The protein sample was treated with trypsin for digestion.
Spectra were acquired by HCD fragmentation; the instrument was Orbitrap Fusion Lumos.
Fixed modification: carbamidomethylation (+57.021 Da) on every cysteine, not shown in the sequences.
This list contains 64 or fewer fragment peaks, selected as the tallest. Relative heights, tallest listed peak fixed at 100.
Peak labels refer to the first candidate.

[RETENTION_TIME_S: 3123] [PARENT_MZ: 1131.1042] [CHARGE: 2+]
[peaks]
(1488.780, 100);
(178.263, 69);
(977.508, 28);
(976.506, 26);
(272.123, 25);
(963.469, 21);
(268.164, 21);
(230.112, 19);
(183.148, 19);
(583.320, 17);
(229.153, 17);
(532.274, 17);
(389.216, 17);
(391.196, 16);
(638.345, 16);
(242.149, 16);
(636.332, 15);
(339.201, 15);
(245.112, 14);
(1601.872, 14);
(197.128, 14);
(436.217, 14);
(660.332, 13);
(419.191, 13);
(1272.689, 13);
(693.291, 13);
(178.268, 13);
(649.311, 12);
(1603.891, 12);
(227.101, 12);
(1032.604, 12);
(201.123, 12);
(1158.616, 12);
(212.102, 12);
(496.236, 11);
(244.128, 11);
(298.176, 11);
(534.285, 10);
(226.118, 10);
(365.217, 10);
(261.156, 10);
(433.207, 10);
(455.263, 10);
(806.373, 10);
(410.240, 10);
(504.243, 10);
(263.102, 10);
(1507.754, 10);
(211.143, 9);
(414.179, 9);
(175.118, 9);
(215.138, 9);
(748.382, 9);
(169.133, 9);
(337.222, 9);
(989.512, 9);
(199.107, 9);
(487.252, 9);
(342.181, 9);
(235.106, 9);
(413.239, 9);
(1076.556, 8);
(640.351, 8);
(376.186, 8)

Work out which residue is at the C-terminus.
Lysine, i.e. K.

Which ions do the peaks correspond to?
a3 at 244.128 | y3 at 261.156 | b3 at 272.123 | int QIP at 339.201 | int DFI at 376.186 | int FIQ at 389.216 | a4 at 391.196 | int IPTT at 413.239 | b4 at 419.191 | int DFIQ at 504.243 | b5 at 532.274 | y6 at 534.285 | y7 at 649.311 | b6 at 660.332 | y8 at 748.382 | y10 at 963.469 | y11 at 1076.556 | y13-H2O at 1272.689 | y15 at 1488.780 | y16 at 1601.872

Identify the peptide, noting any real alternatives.
GVDFIQIPTTLLSQVDSSVGGK
Conf.: 99%

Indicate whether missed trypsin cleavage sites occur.
Count: 0.

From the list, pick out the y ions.
y3, y6, y7, y8, y10, y11, y15 and y16.

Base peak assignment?
That's y15 at m/z 1488.780, in other words the last 15 residues (PTTLLSQVDSSVGGK), charge 1+.

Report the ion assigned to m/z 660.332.
The ion b6 accounts for m/z 660.332: the first 6 residues (GVDFIQ), charge 1+.